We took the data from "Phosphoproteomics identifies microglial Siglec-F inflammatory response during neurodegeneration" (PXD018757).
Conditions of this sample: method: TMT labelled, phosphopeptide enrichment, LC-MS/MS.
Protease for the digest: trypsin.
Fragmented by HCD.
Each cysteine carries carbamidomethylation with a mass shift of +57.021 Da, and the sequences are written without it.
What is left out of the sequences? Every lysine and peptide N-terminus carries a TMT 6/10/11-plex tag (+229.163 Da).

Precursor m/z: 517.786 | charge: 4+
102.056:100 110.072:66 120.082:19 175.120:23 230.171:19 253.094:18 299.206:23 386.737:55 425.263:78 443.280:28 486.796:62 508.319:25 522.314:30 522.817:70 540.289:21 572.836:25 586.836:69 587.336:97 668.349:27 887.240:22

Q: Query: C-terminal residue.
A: Arginine (R).

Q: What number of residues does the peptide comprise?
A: Its length is 16 residues.

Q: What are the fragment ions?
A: 175.12 -> y(1) +R, 425.26 -> y(3) +HL, 540.29 -> y(4) +D, 668.35 -> y(5) +Q, 386.74 -> b(5)++, 443.28 -> b(6)++ +L, 486.80 -> b(7)++ +S, 522.31 -> b(8)++ +A, 586.84 -> b(9)++ +E, 253.09 -> internal DH, 102.06 -> imm. E, 110.07 -> imm. H, 120.08 -> imm. F, 230.17 -> intact tag, 587.34 -> b(9)++ 13C

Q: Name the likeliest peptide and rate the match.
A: RAPAFLSAEEVQDHLR [99%]

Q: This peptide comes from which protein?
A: Ketimine reductase mu-crystallin (Crym, O54983), residues 3 to 18.

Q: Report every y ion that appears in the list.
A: y1, y3, y4 and y5.

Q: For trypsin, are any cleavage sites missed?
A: 1, after R1.

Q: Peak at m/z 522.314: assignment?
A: The peak at m/z 522.314 is b(8)++: the first 8 residues (RAPAFLSA), charge 2+.